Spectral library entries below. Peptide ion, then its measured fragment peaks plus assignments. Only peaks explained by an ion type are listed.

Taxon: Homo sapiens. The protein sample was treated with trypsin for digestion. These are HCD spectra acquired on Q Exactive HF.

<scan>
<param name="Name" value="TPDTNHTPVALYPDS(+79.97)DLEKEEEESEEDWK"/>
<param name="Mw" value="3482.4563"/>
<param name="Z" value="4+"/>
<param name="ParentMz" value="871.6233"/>
<mz_values>268.1658 333.1922 448.2194 482.2301 508.7438 517.7492 577.2625 749.3228 767.3309 793.3373 922.3799 923.3813 932.3917 963.4518 1034.4924 1038.4316 1087.4230 1119.9641 1147.5751 1180.4600 1309.5063 1310.6385 1437.6012</mz_values>
<intensity_values>19 100 23 18 25 25 17 16 33 32 15 15 27 17 50 93 13 19 37 18 25 17 22</intensity_values>
<ion>"internal-PVA" "y_2" "y_3" "b_9++" "b_10-H2O++" "b_10++" "y_4" "b_7-H2O" "b_7" "y_6" "y_7" "y_7 iso1" "y_15-H3PO4++" "b_9" "b_10" "y_17-H3PO4++" "y_17++" "y_18-H3PO4++" "b_11" "y_9" "y_10" "b_12" "y_11"</ion>
</scan>
Chance of being right: 99%